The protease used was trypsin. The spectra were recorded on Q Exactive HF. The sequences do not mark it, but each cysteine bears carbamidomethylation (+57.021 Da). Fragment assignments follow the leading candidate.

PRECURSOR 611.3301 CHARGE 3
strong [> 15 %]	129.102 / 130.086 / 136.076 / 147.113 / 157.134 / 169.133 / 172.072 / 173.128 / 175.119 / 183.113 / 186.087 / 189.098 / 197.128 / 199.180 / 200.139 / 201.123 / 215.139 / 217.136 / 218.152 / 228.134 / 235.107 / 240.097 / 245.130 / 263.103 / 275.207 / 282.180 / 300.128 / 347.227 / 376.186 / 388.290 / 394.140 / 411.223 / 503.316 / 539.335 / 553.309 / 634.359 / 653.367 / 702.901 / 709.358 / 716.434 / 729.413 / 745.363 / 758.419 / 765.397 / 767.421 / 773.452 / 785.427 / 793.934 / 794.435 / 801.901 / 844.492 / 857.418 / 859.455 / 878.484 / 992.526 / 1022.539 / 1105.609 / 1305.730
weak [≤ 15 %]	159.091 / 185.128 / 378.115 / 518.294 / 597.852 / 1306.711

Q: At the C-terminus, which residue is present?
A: Residue: lysine (K).

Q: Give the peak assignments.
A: 147.113 [y1 +K]; 275.207 [y2 +K]; 388.290 [y3 +L]; 503.316 [y4 +D]; 634.359 [y5 +M]; 765.397 [y6 +M]; 878.484 [y7 +I]; 992.526 [y8 +N]; 1105.609 [y9 +L]; 553.309 [y9 2+]; 1305.730 [y11 +SL]; 653.367 [y11 2+]; 702.901 [y12 2+ +V]; 172.072 [b3 +GGG]; 300.128 [b4 +Q]; 129.102 [y1-H2O]; 130.086 [y1-NH3]; 758.419 [y13-NH3 2+]; 709.358 [b8-H2O]; 378.115 [internal MMD]

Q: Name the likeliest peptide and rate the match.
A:
  GGGQQVSLLNIMMDLKK	secure